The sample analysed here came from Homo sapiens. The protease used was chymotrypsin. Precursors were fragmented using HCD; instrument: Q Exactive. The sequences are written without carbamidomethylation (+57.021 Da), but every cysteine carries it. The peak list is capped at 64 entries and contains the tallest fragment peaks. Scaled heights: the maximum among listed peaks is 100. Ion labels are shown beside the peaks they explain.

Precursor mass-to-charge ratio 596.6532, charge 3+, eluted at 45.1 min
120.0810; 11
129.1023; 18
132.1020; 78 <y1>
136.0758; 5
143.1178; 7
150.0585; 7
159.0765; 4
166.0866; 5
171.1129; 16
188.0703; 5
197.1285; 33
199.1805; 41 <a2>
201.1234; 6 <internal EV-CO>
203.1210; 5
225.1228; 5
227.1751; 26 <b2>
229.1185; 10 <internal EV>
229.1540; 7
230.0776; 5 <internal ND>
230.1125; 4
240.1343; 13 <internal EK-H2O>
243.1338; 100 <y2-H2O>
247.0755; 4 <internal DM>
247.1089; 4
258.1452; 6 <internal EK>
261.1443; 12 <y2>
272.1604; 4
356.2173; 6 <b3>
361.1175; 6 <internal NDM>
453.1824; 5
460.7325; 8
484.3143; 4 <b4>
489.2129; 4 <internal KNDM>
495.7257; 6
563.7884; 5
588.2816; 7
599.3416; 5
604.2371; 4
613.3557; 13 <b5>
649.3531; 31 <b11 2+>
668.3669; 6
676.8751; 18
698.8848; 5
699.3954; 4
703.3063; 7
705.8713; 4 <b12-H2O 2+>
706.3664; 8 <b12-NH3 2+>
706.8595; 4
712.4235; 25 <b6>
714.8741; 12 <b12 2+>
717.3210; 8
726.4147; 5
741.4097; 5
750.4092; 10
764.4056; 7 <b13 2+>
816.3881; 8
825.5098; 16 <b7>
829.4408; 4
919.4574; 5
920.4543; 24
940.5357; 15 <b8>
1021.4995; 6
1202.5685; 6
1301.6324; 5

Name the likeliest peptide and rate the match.
LLEKEVLDKNDMVEL
Certainty: 99%

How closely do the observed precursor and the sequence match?
The theoretical value, m/z 596.6535, yields a relative error of -0.5 ppm.

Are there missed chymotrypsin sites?
Yes; the enzyme missed 3, after L1, L2 and L7.

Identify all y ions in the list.
y1 and y2.